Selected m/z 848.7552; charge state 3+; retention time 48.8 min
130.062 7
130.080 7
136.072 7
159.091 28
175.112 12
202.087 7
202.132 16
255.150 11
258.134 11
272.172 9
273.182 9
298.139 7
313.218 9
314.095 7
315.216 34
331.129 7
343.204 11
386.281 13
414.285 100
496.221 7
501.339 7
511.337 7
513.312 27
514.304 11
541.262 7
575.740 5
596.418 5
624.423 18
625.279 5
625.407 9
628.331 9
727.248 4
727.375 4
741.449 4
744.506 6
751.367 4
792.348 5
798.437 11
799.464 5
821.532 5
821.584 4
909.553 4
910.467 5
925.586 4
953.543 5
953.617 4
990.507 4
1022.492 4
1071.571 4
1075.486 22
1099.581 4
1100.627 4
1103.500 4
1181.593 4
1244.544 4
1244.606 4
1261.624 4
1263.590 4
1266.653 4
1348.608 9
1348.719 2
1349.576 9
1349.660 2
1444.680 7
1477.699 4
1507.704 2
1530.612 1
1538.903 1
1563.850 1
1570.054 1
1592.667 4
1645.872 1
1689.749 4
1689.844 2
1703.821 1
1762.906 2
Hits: {"[iTRAQ4plex]-GLVPLAGSNNESWC[Methylthio]QGLDGLAPR": "secure, 99%"}
Modified residues: an iTRAQ 4-plex tag on the N-terminus and methylthio (MMTS) blocking on C14
Formula: C106[13C]3H174N31[15N]O34S2
Calculated monoisotopic mass: 2543.2383 Da
Matched intensity: 53%
Cleavages seen: 13 of 22
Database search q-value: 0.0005
Protein's organism: Corchorus olitorius
Precursor neutral mass: 2543.244 Da
Matched peaks:
- 159.091: imm. W
- 202.132: b1
- 272.172: y2
- 315.216: b2
- 343.204: y3
- 386.281: a3
- 414.285: b3
- 511.337: b4
- 513.312: y5
- 624.423: b5
- 628.331: y6
- 798.437: y8
- 953.543: b9
- 1075.486: y10
- 1244.544: y11-NH3
- 1266.653: b12-NH3
- 1348.608: y12

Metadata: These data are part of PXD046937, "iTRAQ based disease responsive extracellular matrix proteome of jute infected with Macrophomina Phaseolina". Biological source: Corchorus olitorius. The study asks how the extracellular matrix (cell wall) proteome of jute seedlings changes over time after infection with the stem rot fungus Macrophomina phaseolina. An uninfected control and samples taken at 24, 48 and 96 hours post infection were labelled with iTRAQ 4-plex, pooled, split by SCX into eight fractions and analysed by LC-MS/MS, with four biological replicates described. The protease here was trypsin. Instrument of acquisition: TripleTOF 6600.